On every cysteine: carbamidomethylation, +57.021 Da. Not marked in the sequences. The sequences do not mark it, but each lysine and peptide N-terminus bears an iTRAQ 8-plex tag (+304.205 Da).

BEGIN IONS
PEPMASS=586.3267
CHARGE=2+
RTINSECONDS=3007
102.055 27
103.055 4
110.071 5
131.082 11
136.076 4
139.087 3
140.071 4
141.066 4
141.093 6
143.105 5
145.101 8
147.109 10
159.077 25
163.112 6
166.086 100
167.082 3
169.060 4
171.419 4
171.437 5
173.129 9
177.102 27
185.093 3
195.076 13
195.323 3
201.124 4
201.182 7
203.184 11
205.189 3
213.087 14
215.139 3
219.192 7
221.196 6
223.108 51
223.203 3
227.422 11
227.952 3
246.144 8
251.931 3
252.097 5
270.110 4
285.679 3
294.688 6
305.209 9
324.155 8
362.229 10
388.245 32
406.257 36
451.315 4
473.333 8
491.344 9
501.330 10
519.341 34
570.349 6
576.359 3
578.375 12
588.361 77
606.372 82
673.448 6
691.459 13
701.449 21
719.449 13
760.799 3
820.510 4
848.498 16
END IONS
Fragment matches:
ion	m/z
imm(E)	102.055
int TG-CO	131.082
int TG-H2O	141.066
int TG	159.077
y1	166.086
y2	223.108
intact tag	305.209
y3	324.155
b1	406.257
a2	491.344
b2-H2O	501.330
b2	519.341
a3	578.375
b3-H2O	588.361
b3	606.372
a4	691.459
b4-H2O	701.449
b4	719.449
b5	848.498
Assignment: TLSIETGF 99%
Modifications: only the fixed ones
Formula: C46[13C]7H86N11[15N]O17
Monoisotopic mass: 1170.6439 Da
Precursor error: -4.3 ppm
Matched intensity: 64%
Cleavages seen: 7 of 7
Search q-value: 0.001
Observed mass: 1170.639 Da
Order not fixed by the main ion series: none

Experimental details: Species: Capra hircus. The sample: strain: Anhui white goat; material: ovary; itraq mix: prepubertal and pubertal ovaries. The protease here was trypsin. Note that the instrument was Q Exactive HF.